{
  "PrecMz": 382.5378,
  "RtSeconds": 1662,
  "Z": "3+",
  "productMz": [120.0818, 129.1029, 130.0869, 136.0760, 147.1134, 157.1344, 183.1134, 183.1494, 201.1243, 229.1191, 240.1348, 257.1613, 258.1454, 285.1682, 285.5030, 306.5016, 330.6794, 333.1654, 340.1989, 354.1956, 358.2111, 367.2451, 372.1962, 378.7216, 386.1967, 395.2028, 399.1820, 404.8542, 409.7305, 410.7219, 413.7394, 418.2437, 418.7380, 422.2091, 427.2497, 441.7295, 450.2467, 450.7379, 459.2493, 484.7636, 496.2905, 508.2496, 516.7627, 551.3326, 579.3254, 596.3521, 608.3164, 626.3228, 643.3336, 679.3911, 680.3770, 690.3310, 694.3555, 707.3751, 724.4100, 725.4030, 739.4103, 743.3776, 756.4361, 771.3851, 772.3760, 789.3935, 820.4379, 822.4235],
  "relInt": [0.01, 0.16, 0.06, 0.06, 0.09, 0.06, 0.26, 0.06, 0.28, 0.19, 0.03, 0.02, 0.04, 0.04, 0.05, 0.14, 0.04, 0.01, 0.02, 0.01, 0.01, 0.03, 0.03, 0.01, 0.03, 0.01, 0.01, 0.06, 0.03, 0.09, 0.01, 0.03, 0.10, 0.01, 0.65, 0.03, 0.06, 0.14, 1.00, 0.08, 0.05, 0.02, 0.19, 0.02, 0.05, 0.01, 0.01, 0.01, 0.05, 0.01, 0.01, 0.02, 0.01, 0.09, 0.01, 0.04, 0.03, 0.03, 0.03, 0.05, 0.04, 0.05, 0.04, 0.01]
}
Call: LDPLREM(ox)QK
Confidence: 0.99
Next best: none
PTMs: oxidation on M7
Monoisotopic mass: 1144.5910 Da
Precursor error: +0.5 ppm
Share of listed intensity explained: 72%
Cleavages seen: 5 of 8
From protein: Leukocyte receptor cluster member 1 (LENG1, Q96BZ8)
Position in protein: 154-162
Order taken from the database: L4-E6, M7-Q8
Peak identities: [(129.1029, "y1-H2O"), (130.0869, "y1-NH3"), (147.1134, "y1"), (201.1243, "a2"), (229.1191, "b2"), (257.1613, "y2-H2O"), (258.1454, "y2-NH3"), (306.5016, "y7^3"), (358.2111, "y3-CH4SO"), (367.2451, "int PLR"), (378.7216, "y6-CH4SO^2"), (410.7219, "y6^2"), (422.2091, "y3"), (427.2497, "y7-CH4SO^2"), (450.2467, "y7-H2O^2"), (450.7379, "y7-NH3^2"), (459.2493, "y7^2"), (484.7636, "y8-CH4SO^2"), (496.2905, "int PLRE"), (508.2496, "y8-NH3^2"), (516.7627, "y8^2"), (690.3310, "y5-NH3"), (707.3751, "b6-NH3"), (756.4361, "y6-CH4SO"), (771.3851, "int PLREM(ox)Q"), (820.4379, "y6")]

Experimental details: Species sampled: Homo sapiens. Protease for the digest: trypsin. Note that fragmentation was by HCD.